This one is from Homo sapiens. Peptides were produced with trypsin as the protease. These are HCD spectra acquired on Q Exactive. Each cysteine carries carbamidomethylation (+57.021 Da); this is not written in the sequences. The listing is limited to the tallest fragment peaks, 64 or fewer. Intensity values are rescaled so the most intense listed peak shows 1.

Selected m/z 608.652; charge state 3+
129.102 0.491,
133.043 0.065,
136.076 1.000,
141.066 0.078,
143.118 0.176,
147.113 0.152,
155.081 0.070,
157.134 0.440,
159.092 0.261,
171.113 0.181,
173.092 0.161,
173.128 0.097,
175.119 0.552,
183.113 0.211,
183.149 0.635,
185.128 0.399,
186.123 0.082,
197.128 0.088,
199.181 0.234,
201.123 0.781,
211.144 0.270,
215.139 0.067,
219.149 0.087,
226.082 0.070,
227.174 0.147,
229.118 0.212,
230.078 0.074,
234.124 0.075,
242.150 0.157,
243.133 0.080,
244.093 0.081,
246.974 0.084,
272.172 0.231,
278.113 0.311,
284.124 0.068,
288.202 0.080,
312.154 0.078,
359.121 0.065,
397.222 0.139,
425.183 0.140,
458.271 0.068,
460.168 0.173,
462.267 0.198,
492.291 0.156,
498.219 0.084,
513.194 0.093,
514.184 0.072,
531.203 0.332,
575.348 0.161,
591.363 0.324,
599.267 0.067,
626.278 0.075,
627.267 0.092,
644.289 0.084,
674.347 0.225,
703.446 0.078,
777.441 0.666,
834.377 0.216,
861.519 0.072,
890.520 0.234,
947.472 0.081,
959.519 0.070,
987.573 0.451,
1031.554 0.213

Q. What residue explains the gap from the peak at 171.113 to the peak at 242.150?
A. Between the peaks lies a gap of 71.037, matching alanine (A), for which the residue mass is 71.037.

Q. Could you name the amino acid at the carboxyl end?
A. R, that is, arginine.

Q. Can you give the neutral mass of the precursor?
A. M = (m/z − 1.00728) × 3 = 1822.934 Da.

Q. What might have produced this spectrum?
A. {"VAAEFLFVLCSESVPR": "99%"}

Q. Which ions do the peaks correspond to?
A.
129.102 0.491 unknown,
133.043 0.065 imm C(cam),
136.076 1.000 unknown,
141.066 0.078 unknown,
143.118 0.176 a2,
147.113 0.152 unknown,
155.081 0.070 unknown,
157.134 0.440 unknown,
159.092 0.261 unknown,
171.113 0.181 b2,
173.092 0.161 unknown,
173.128 0.097 unknown,
175.119 0.552 y1,
183.113 0.211 unknown,
183.149 0.635 unknown,
185.128 0.399 unknown,
186.123 0.082 y3++,
197.128 0.088 unknown,
199.181 0.234 unknown,
201.123 0.781 unknown,
211.144 0.270 unknown,
215.139 0.067 unknown,
219.149 0.087 unknown,
226.082 0.070 unknown,
227.174 0.147 unknown,
229.118 0.212 unknown,
230.078 0.074 unknown,
234.124 0.075 unknown,
242.150 0.157 b3,
243.133 0.080 unknown,
244.093 0.081 unknown,
246.974 0.084 unknown,
272.172 0.231 y2,
278.113 0.311 unknown,
284.124 0.068 unknown,
288.202 0.080 unknown,
312.154 0.078 unknown,
359.121 0.065 unknown,
397.222 0.139 unknown,
425.183 0.140 unknown,
458.271 0.068 y4,
460.168 0.173 unknown,
462.267 0.198 unknown,
492.291 0.156 unknown,
498.219 0.084 unknown,
513.194 0.093 unknown,
514.184 0.072 unknown,
531.203 0.332 unknown,
575.348 0.161 unknown,
591.363 0.324 unknown,
599.267 0.067 unknown,
626.278 0.075 unknown,
627.267 0.092 unknown,
644.289 0.084 unknown,
674.347 0.225 y6,
703.446 0.078 unknown,
777.441 0.666 unknown,
834.377 0.216 y7,
861.519 0.072 unknown,
890.520 0.234 unknown,
947.472 0.081 y8,
959.519 0.070 unknown,
987.573 0.451 unknown,
1031.554 0.213 unknown

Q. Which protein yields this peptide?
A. Chaperone Ric-8A (RIC8A, Q9NPQ8), residues 391 to 406.

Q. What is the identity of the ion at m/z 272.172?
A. What appears at m/z 272.172 is y2, namely the last 2 residues (PR), charge 1+.

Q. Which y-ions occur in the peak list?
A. y1, y2, y3, y4, y6, y7 and y8.

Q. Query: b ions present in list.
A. b2 and b3.